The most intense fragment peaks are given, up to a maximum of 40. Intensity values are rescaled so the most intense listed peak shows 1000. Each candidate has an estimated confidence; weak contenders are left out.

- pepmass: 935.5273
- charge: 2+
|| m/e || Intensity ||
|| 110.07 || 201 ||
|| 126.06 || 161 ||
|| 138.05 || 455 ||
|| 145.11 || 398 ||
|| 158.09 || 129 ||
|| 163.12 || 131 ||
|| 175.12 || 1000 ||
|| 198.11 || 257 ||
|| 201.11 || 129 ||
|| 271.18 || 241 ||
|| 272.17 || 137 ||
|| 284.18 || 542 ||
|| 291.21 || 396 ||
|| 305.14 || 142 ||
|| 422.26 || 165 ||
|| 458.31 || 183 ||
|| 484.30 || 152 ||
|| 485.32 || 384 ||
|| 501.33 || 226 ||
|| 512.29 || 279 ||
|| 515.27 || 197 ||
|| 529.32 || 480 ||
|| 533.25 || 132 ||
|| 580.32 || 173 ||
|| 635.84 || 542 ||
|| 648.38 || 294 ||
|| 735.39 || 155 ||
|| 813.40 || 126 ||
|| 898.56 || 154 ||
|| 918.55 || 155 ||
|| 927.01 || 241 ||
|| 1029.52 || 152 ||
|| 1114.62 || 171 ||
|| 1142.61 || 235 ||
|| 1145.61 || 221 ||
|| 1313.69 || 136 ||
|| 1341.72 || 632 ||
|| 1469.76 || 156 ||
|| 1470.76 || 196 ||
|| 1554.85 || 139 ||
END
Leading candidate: (+144.10)-RVEPVC(+57.02)SGLQAQILR - 99%
Mods: an iTRAQ 4-plex tag on the N-terminus and carbamidomethylation on C6; Calculated mass: 1869.0376 Da; Mass error: +1.3 ppm; Matched intensity: 56%; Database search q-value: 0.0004; From protein: MICOS complex subunit Mic25 (Chchd6, Q91VN4); Position in protein: 230-244; Species: Mus musculus; Neutral mass: 1869.040 Da; Residues the ladder does not order: R1-V2, P4-V5, C6-S7
Matched peaks: {"175.12": "y1", "1341.72": "b11", "635.84": "b10^2+", "529.32": "b3", "145.11": "cleaved tag", "512.29": "b3-NH3", "927.01": "parent-NH3^2+", "271.18": "y2-NH3", "1142.61": "b9", "501.33": "a3", "1145.61": "y10", "515.27": "b8^2+", "1470.76": "y13", "1114.62": "a9", "1469.76": "b12", "735.39": "b12^2+", "898.56": "y8", "1029.52": "b8", "158.09": "y1-NH3"}

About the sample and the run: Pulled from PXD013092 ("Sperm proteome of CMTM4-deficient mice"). The sample comes from Mus musculus. Digest: trypsin. Run on Q Exactive.